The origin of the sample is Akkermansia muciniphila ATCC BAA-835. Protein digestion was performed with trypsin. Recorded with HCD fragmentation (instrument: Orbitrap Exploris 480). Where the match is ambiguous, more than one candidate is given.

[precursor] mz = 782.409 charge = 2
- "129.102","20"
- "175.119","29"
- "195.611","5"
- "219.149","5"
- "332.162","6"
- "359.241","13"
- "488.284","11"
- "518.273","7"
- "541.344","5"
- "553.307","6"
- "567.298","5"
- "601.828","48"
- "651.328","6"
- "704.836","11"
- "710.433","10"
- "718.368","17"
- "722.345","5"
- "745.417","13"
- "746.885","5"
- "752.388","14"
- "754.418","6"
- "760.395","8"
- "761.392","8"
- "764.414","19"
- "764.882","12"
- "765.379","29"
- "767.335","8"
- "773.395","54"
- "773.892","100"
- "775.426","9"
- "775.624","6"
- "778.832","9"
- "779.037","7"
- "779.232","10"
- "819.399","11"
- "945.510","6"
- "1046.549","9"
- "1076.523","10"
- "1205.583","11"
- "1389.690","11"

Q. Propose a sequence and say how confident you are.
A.
  VFDRTAEKEEALR, probability 0.99

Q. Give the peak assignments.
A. 175.119 (y1); 219.149 (a2); 359.241 (y3); 488.284 (y4); 518.273 (b4); 601.828 (y10^2); 745.417 (y6); 773.892 (precursor-17^2); 819.399 (b7); 1046.549 (y9); 1205.583 (b10); 1389.690 (b12)

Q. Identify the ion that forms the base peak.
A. You are looking at precursor-17^2 at m/z 773.892, which corresponds to the whole peptide after loss of ammonia.

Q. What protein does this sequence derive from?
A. histidine kinase (Amuc_0858, B2UQF6), residues 146 to 158.